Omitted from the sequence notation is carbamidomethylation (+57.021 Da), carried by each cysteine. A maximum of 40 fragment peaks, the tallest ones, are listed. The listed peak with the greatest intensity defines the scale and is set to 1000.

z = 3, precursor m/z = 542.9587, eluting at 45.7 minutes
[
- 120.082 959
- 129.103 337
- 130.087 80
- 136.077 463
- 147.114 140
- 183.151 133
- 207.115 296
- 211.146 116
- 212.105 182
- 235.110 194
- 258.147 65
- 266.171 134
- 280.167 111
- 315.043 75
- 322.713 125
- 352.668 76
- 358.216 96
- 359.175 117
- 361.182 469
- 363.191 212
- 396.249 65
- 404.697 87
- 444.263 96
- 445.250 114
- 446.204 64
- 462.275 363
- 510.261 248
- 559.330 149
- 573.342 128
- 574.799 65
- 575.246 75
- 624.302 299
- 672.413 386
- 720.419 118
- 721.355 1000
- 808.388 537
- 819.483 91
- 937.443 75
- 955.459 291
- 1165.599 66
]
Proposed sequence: YAKVPLFSPNFSEK, 99%
PTMs: none
Elemental formula: C78H115N17O21
Calculated monoisotopic mass: 1625.8453 Da
Error: +5.5 ppm
Matched intensity: 92%
Backbone bonds with an ion: 10 of 13
Organism: Homo sapiens
Observed mass: 1625.854 Da
Annotated peaks:
[
- 120.082 959 immonium F
- 129.103 337 y1-H2O
- 130.087 80 y1-NH3
- 136.077 463 immonium Y
- 147.114 140 y1
- 183.151 133 internal PL-CO
- 207.115 296 a2
- 211.146 116 internal PL
- 212.105 182 internal PN
- 235.110 194 b2
- 258.147 65 y2-H2O
- 266.171 134 n/a
- 280.167 111 b5++
- 315.043 75 n/a
- 322.713 125 n/a
- 352.668 76 y6-NH3++
- 358.216 96 internal PLF
- 359.175 117 internal PNF
- 361.182 469 y6++
- 363.191 212 y3
- 396.249 65 n/a
- 404.697 87 y7++
- 444.263 96 b4-H2O
- 445.250 114 b4-NH3
- 446.204 64 internal FSPN
- 462.275 363 b4
- 510.261 248 y4
- 559.330 149 b5
- 573.342 128 n/a
- 574.799 65 n/a
- 575.246 75 internal PNFSE
- 624.302 299 y5
- 672.413 386 b6
- 720.419 118 n/a
- 721.355 1000 y6
- 808.388 537 y7
- 819.483 91 b7
- 937.443 75 y8-H2O
- 955.459 291 y8
- 1165.599 66 y10
]

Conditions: The sample comes from Homo sapiens. The peptides result from digestion with trypsin. The spectra were recorded with HCD fragmentation.